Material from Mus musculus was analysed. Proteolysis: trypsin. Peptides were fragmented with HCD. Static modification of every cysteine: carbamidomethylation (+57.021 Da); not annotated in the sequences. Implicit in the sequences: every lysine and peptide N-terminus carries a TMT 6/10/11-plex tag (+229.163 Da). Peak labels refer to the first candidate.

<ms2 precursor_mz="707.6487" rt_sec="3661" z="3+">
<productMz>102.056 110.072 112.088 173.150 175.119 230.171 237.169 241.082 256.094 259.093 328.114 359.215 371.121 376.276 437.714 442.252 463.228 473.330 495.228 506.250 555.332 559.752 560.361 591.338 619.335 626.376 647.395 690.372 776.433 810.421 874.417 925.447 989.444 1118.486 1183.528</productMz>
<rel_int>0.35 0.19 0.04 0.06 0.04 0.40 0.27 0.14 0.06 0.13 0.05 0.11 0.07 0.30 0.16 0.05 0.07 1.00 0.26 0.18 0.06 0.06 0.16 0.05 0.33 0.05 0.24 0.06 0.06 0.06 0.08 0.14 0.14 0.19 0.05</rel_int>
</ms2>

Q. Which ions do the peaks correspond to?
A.
473.33  y(2)
230.17  whole tag
102.06  imm E
619.34  b(3)
376.28  y(1)
237.17  y(2)++
647.40  y(4)
1118.49  b(8)-H3PO4
506.25  b(2)
560.36  y(3)
241.08  internal EE-H2O
989.44  b(7)-H3PO4
259.09  internal EE
359.22  b(1)
874.42  b(6)-H3PO4
555.33  b(3)-CH4SO
776.43  y(5)
690.37  b(4)
626.38  b(4)-CH4SO
442.25  b(2)-CH4SO
591.34  a(3)

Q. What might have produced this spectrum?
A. EM[+15.9949]LAS[+79.9663]DDEEESSPK (99%)

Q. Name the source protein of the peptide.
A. Nexilin (Nexn, Q7TPW1), residues 12 to 25.

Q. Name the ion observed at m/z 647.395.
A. m/z 647.395, ion y(4), the last 4 residues (SSPK), charge 1+.

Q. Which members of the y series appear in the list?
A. y1, y2, y3, y4 and y5.